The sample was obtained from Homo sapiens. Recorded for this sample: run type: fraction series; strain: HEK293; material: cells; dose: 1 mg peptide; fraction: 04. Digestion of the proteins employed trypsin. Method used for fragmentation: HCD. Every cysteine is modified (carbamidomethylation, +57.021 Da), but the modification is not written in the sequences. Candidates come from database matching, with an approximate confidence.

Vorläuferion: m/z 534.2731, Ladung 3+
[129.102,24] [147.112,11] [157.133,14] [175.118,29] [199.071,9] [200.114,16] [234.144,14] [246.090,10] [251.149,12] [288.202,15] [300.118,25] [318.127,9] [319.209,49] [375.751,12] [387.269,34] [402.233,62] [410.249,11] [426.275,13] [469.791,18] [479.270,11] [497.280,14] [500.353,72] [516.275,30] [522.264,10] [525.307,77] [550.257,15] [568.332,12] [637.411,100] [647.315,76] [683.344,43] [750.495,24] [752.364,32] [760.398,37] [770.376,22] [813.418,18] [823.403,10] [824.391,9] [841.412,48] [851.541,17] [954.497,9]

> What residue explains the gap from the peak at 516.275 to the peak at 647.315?
The two peaks differ by 131.040; this matches methionine (M), residue mass 131.040.

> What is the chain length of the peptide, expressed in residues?
15 residues.

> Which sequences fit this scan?
[Carbamyl]-RPISADSAIMNPASK [0.99]

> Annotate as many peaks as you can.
{"129.102": "y1-H2O+", "147.112": "y1+", "200.114": "b1+", "234.144": "y2+", "246.090": "internal MN", "402.233": "y4+", "410.249": "b3+", "479.270": "b4-H2O+", "497.280": "b4+", "516.275": "y5+", "647.315": "y6+", "683.344": "b6+", "752.364": "b7-H2O+", "760.398": "y7+", "770.376": "b7+", "813.418": "y8-H2O+", "823.403": "b8-H2O+", "824.391": "b8-NH3+", "841.412": "b8+", "954.497": "b9+"}

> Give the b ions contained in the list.
b1, b3, b4, b6, b7, b8 and b9.